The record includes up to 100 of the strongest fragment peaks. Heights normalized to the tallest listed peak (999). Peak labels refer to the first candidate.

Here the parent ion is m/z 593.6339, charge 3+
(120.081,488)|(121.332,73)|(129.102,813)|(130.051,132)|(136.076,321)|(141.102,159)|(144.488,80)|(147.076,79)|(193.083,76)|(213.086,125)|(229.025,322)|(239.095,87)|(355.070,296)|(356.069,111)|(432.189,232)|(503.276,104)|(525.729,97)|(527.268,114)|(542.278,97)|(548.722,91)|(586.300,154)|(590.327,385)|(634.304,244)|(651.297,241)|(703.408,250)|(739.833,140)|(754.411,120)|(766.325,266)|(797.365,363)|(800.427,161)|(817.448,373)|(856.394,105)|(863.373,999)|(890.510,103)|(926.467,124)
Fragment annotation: 651.297 -> y6 | 766.325 -> y7 +D | 863.373 -> y8 +P | 432.189 -> y8^2 | 590.327 -> b6 | 703.408 -> b7 +L | 817.448 -> b8 +N | 129.102 -> y1-18 | 800.427 -> b8-17 | 213.086 -> internal-PD | 120.081 -> imm F
Putative IDs:
  KFSGAVLNVPDTSDNSK, 0.90
Modifications: none
Chemical formula: C76H123N21O28
Calculated mass: 1777.8846 Da
Intensity explained: 55%
Bond coverage: 6 of 16
Protein match: Serine/threonine-protein kinase MRCK beta (CDC42BPB, Q9Y5S2)
Position in protein: 1528-1544
Protein's organism: Homo sapiens
Neutral mass: 1777.880 Da
Stretches of unproven order: K1-V6, T12-K17

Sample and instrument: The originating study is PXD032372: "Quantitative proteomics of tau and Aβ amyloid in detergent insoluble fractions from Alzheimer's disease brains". Sample: Homo sapiens. Experimental condition: material: frontal cortex; clinical group: Alzheimer's disease. The protein sample was treated with Lys-N for digestion. For these measurements the instrument was Orbitrap Eclipse and fragmentation was done by HCD.